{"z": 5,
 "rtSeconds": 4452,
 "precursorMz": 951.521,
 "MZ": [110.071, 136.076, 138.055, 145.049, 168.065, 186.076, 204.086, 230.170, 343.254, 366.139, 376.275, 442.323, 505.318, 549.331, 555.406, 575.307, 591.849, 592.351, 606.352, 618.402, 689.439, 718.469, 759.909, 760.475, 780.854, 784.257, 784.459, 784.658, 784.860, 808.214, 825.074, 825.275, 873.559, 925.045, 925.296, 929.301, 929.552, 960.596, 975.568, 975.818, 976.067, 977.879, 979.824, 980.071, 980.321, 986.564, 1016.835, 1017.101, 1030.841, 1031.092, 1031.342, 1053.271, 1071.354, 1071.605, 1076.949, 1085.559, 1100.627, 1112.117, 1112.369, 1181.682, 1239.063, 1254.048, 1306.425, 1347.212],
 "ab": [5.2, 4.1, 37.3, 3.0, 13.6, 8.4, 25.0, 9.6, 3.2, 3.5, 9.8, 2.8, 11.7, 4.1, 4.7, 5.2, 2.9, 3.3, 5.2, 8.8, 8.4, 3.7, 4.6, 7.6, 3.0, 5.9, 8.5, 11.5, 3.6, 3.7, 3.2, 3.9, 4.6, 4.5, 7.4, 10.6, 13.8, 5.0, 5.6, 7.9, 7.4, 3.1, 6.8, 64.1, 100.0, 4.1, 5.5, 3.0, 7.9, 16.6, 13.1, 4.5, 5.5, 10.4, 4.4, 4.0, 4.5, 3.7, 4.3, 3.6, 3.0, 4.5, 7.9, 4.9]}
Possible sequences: {"[+229.1629]-LVLYLEHNLEK[+229.1629]N[+1038.3751]STK[+229.1629]EEILAALEK[+229.1629] selected as M+1": "90%"}
Modified residues: a TMT 6/10/11-plex tag on the N-terminus, a TMT 6/10/11-plex tag on K11, an N-glycan of composition HexNAc2Hex3Fuc1 on N12, a TMT 6/10/11-plex tag on K15 and a TMT 6/10/11-plex tag on K24; Calculated monoisotopic mass: 4751.5542 Da; Protein: Prosaposin (Psap, Q61207); Residues: 448-471; Protein's organism: Mus musculus; Observed mass: 4752.569 Da (M+1 peak)
Annotation: {"Imm-H": 110.071, "Imm-Y": 136.076, "HexNAc fragment": 138.055, "HexNAc-2H2O": 168.065, "HexNAc-H2O": 186.076, "HexNAc": 204.086, "intact tag": 230.170, "b1": 343.254, "HexHexNAc": 366.139, "y1": 376.275, "b2": 442.323, "y2": 505.318, "b7 2+": 549.331, "b3": 555.406, "b8 2+": 606.352, "y3": 618.402, "y4": 689.439, "b4": 718.469, "y5": 760.475, "Y1 5+": 784.257, "Y1 5+ M+1": 784.459, "Y1 5+ M+2": 784.658, "Y1 5+ M+3": 784.860, "y6": 873.559, "Y0 4+": 929.301, "Y0 4+ M+1": 929.552, "b6": 960.596, "Y1 4+": 980.071, "Y1 4+ M+1": 980.321, "Y2 4+": 1030.841, "Y2 4+ M+1": 1031.092, "Y2 4+ M+2": 1031.342, "Y3 4+": 1071.354, "Y3 4+ M+1": 1071.605, "Y1 3+": 1306.425}

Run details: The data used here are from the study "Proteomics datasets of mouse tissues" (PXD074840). The sample is from Mus musculus. Experimental condition: strain: C57BL/6N; sex: male and female mixed in TMT set. The sample was digested using trypsin. Tandem mass spectra were obtained on Orbitrap Exploris 240 by means of HCD fragmentation.